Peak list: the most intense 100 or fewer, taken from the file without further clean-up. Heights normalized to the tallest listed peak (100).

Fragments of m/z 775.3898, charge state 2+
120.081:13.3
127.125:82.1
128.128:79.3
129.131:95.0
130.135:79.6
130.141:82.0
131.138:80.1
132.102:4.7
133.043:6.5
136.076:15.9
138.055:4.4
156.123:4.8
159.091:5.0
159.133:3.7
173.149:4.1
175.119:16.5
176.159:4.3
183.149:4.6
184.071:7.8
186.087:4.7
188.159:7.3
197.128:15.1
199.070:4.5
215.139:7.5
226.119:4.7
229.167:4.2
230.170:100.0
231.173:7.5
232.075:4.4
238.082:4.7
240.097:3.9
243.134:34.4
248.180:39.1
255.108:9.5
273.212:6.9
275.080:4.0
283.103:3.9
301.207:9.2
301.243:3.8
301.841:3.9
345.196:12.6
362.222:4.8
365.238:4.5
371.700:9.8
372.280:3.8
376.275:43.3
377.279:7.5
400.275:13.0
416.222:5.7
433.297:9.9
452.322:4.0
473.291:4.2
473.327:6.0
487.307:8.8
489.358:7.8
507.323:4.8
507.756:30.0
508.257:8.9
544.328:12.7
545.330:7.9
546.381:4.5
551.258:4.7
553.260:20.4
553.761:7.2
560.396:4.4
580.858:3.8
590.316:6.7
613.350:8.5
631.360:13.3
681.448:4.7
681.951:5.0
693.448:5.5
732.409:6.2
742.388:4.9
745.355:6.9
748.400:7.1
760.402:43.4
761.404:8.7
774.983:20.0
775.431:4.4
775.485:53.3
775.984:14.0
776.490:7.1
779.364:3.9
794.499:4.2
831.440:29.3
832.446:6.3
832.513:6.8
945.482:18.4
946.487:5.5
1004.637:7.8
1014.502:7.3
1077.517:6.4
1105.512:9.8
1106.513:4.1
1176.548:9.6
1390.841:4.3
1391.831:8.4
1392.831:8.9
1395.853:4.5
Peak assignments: 132.102: y1 +L; 400.275: b2 +(+229.16)-GL; 487.307: b3 +S; 544.328: b4 +G; 631.360: b5 +S; 760.402: b6 +E; 831.440: b7 +A; 945.482: b8 +N; 1105.512: b9 +C(+57.02); 1176.548: b10 +A; 243.134: y2-H2O; 613.350: b5-H2O; 742.388: b6-H2O; 372.280: a2; 732.409: a6; 1077.517: a9; 133.043: imm(C(cam)); 230.170: tag ion; 127.125: reporter; 128.128: reporter; 129.131: reporter; 130.135: reporter; 130.141: reporter; 131.138: reporter; 231.173: tag ion 13C; 545.330: b4 13C; 761.404: b6 13C; 832.446: b7 13C; 946.487: b8 13C; 1106.513: b9 13C
Putative IDs:
1) (+229.16)-GLSGSEANC(+57.02)AIEL - 99%
Share of listed intensity explained: 58%
Cleavages seen: 10 of 12
Protein: Hemocyanin type 1 (A0A7R6RYX0)
Position in protein: 1915-1927
Residues the ladder does not order: G1-L2, I11-E12

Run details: The sample analysed here came from Haliotis discus hannai. The protease used was trypsin. These are HCD spectra acquired on LTQ FT.